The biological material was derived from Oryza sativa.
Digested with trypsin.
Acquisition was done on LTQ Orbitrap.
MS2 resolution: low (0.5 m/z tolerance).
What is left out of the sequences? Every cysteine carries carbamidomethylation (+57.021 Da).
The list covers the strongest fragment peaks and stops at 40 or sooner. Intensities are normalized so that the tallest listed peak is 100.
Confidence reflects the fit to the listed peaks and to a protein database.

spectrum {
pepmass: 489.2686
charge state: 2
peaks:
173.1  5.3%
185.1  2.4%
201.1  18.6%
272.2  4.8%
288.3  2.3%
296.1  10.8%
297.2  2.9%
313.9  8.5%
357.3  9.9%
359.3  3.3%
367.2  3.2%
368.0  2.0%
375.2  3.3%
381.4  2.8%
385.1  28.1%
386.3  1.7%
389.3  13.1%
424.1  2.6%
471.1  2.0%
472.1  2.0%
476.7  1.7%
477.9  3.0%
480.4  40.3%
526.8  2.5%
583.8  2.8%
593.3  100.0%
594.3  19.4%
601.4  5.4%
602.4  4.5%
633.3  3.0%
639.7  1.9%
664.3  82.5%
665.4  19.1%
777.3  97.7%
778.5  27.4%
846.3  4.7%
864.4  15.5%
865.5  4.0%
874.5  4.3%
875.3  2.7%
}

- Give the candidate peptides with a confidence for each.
  LSIAPDFSK
Confidence: almost certain

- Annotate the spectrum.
  y5 at 593.3; y6 at 664.3; y7 at 777.3; y7(2+) at 389.3; y8 at 864.4; b2 at 201.1; b3 at 313.9; b4 at 385.1; y8-H2O at 846.3; b3-H2O at 296.1; b4-H2O at 367.2; a2 at 173.1; parent-H2O(2+) at 480.4; b4 13C at 386.3; y5 13C at 594.3; y6 13C at 665.4; y7 13C at 778.5; y8 13C at 865.5